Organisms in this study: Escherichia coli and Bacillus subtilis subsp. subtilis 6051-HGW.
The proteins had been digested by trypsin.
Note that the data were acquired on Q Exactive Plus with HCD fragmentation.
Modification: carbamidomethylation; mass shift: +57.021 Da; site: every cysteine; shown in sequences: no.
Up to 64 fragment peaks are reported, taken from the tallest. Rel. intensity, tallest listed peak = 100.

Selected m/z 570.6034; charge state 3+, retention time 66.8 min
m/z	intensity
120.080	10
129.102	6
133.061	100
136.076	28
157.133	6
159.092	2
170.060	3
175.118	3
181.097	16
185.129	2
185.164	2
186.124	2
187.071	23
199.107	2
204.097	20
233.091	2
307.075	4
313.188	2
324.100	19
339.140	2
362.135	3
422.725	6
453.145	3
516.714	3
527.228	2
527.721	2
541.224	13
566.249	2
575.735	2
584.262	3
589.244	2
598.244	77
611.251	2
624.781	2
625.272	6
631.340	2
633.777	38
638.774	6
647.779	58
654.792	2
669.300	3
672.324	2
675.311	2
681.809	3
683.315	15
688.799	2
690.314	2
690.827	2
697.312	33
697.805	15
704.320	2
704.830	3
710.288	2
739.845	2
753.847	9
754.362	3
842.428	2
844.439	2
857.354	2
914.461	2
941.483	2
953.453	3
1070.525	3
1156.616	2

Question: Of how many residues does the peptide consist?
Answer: It contains 14 residues.

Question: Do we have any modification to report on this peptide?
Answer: None to report.

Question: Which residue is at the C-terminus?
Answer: Asparagine [N].

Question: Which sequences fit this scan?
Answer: YCEKEFSHNVVLAN (0.99)

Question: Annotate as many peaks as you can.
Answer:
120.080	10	immonium F
129.102	6	n/a
133.061	100	y1
136.076	28	immonium Y
157.133	6	internal LA-CO
159.092	2	n/a
170.060	3	n/a
175.118	3	n/a
181.097	16	n/a
185.129	2	internal LA
185.164	2	n/a
186.124	2	n/a
187.071	23	y2-NH3
199.107	2	n/a
204.097	20	y2
233.091	2	n/a
307.075	4	n/a
313.188	2	internal NVV
324.100	19	b2
339.140	2	internal SHN
362.135	3	n/a
422.725	6	n/a
453.145	3	b3
516.714	3	n/a
527.228	2	n/a
527.721	2	n/a
541.224	13	b8^2
566.249	2	n/a
575.735	2	n/a
584.262	3	n/a
589.244	2	b9-H2O^2
598.244	77	b9^2
611.251	2	n/a
624.781	2	n/a
625.272	6	n/a
631.340	2	n/a
633.777	38	n/a
638.774	6	b10-H2O^2
647.779	58	b10^2
654.792	2	n/a
669.300	3	n/a
672.324	2	n/a
675.311	2	n/a
681.809	3	n/a
683.315	15	n/a
688.799	2	b11-NH3^2
690.314	2	n/a
690.827	2	n/a
697.312	33	b11^2
697.805	15	n/a
704.320	2	n/a
704.830	3	n/a
710.288	2	b5
739.845	2	n/a
753.847	9	b12^2
754.362	3	n/a
842.428	2	n/a
844.439	2	n/a
857.354	2	b6
914.461	2	n/a
941.483	2	n/a
953.453	3	n/a
1070.525	3	n/a
1156.616	2	n/a

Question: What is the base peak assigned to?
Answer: The peak at m/z 133.061 comes from y1, that is, the last residue (N), charge 1+.